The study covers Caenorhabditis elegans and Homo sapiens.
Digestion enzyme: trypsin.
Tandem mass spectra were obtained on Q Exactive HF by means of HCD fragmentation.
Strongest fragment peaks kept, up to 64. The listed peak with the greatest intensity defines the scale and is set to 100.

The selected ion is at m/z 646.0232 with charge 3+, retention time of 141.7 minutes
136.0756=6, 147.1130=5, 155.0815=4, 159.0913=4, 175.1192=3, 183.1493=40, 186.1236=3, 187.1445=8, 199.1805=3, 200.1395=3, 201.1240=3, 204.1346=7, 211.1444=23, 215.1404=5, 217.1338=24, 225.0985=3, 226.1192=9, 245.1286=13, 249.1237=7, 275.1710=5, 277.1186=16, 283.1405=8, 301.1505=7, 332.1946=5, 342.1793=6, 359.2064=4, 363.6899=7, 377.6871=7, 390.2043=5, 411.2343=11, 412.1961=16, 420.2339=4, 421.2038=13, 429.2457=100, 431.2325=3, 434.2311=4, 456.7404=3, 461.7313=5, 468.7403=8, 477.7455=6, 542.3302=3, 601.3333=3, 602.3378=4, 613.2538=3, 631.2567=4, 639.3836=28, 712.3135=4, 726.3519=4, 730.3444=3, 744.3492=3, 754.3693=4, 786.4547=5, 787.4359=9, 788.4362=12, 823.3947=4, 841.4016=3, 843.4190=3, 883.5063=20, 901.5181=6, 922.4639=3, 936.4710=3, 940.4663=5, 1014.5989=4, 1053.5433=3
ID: LPIGYWHSVPFPIPGAGK [almost certain]
PTMs: none; Chemical formula: C96H138N22O21; Theoretical neutral mass: 1935.0407 Da; Error: +3.7 ppm; Share of listed intensity explained: 63%; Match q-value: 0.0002; Species: Caenorhabditis elegans; Measured neutral mass: 1935.048 Da; Stretches of unproven order: L1-P2, I3-H7
Peak assignments:
ion	m/z
imm(Y)	136.0756
y1	147.1130
internal PG	155.0815
imm(W)	159.0913
a2	183.1493
y2-H2O	186.1236
y2	204.1346
b2	211.1444
internal PF-CO	217.1338
internal HS	225.0985
internal PGA	226.1192
internal PF	245.1286
y3	275.1710
internal PGAG	283.1405
y4	332.1946
internal PFP	342.1793
y5	429.2457
internal PIGY	431.2325
b7++	434.2311
b8-H2O++	468.7403
b8++	477.7455
y6	542.3302
y7	639.3836
internal PIGYWH	754.3693
y8	786.4547
y9	883.5063
b8-H2O	936.4710
b9	1053.5433